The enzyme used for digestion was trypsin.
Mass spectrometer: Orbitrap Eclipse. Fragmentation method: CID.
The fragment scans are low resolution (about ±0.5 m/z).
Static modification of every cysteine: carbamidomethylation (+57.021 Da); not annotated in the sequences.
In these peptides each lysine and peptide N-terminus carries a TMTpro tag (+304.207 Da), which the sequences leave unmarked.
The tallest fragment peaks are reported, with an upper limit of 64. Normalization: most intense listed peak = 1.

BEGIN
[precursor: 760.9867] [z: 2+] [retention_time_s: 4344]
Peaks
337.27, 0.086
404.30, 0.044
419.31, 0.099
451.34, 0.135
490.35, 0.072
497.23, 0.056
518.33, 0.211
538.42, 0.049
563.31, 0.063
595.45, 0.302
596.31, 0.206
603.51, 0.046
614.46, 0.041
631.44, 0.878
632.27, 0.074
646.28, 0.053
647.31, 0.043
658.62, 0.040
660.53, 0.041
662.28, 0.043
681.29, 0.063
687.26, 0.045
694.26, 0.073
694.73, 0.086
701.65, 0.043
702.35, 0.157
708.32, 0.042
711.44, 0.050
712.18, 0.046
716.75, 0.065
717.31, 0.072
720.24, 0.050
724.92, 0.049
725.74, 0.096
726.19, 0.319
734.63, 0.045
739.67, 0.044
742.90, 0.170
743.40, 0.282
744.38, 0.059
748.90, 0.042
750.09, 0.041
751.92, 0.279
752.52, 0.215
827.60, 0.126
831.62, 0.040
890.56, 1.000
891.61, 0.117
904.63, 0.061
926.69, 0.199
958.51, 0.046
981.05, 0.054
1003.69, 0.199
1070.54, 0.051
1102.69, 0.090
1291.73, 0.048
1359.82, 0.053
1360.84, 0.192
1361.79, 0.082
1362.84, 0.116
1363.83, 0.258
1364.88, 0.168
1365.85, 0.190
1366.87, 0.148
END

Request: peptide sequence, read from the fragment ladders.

The 2+ precursor at m/z 760.9867 corresponds to a neutral mass of 1519.959 Da.

y series (read from the C-terminus; start 19.018, water plus a proton):
y1 451.34: +432.32 = K(+304.21)
y2 538.42: +87.08 = S
y3 595.45: +57.03 = G
y? 890.56: +295.11 = a gap that this step does not resolve
y? 1003.69: +113.13 = L/I
y? 1102.69: +99.00 = V
Last y ion to MH+: 418.28 = N with the terminal +304.21

b ladder, read from the N-terminal end, beginning with a proton (1.007):
b1 419.31: +418.30 = N with the terminal +304.21
b2 518.33: +99.02 = V
b3 631.44: +113.11 = L/I
b5 827.60: +196.16 = a gap consistent with P + V
b6 926.69: +99.09 = V
From the end of the b ladder to the whole peptide (MH+, less water): 576.27 = a gap that this step does not resolve

Partial sequence: NVL[gap 196.16]VGSK. Each L may be isoleucine.

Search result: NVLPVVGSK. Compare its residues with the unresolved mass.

- PV: calculated 196.121, observed 196.16
Calculated mass 1519.958 Da; observed 1519.959 Da.

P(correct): 99%
Fragment matches:
* 419.31 = b1
* 451.34 = y1
* 490.35 = a2
* 518.33 = b2
* 538.42 = y2
* 595.45 = y3
* 603.51 = a3
* 614.46 = b3-NH3
* 631.44 = b3
* 632.27 = b3 isotope
* 711.44 = b4-NH3
* 751.92 = prec-H2O 2+
* 827.60 = b5
* 890.56 = y6
* 891.61 = y6 isotope
* 926.69 = b6
* 1003.69 = y7
* 1102.69 = y8